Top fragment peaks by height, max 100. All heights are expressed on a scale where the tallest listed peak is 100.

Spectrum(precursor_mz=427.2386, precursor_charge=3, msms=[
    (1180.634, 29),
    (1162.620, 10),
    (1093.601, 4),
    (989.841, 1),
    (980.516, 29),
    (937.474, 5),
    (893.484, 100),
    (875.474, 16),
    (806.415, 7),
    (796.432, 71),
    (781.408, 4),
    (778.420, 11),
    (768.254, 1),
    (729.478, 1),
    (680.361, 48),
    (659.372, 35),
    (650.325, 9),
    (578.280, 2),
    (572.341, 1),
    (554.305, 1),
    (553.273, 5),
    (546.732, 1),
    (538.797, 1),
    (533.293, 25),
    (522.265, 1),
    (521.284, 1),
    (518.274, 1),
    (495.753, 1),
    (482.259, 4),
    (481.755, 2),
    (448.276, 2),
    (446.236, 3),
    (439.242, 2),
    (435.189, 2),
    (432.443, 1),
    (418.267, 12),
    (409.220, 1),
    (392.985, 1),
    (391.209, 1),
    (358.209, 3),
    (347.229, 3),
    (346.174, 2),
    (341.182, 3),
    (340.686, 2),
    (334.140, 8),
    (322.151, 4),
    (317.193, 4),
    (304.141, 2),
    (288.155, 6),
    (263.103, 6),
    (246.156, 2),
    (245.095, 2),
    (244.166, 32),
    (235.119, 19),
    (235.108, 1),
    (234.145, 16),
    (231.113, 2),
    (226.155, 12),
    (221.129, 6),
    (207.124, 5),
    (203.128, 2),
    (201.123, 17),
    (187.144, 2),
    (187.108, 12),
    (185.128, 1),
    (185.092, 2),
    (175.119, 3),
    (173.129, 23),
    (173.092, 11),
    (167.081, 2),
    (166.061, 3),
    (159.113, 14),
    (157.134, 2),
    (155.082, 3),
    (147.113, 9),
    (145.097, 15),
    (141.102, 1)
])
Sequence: VSLSPHSTLNPK - secure
Calculated monoisotopic mass: 1278.6932 Da | Mass error: +0.6 ppm | Explained intensity: 67% | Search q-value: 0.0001 | Precursor neutral mass: 1278.694 Da | Order not shown by the fragments: T8-L9
Labelled peaks: 147.113 y1; 159.113 a2; 167.081 int(SP-H2O); 173.129 int(SL-CO); 185.092 int(SP); 187.108 b2; 201.123 int(SL); 207.124 int(PH-CO); 226.155 y2-H2O; 235.119 int(PH); 244.166 y2; 288.155 int(SLS); 304.141 int(SPH-H2O); 322.151 int(SPH); 341.182 y3-NH3; 358.209 y3; 481.755 y9-H2O++; 572.341 y5; 650.325 int(PHSTLN); 659.372 y6; 778.420 y7-H2O; 796.432 y7; 875.474 y8-H2O; 893.484 y8; 980.516 y9; 1093.601 y10; 1162.620 y11-H2O; 1180.634 y11

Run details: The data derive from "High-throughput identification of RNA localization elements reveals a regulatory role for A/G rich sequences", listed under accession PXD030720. Sampled organism(s): Mus musculus. Recorded for this sample: material: RNA pull-down eluate from differentiated neuronal cell lysate; extract: desthiobiotinylated RNA affinity purification. Proteins were digested with trypsin. Data acquired on Q Exactive HF. These are deconvoluted peaks, so an ion of higher charge, the precursor included, can appear at its 1+ m/z.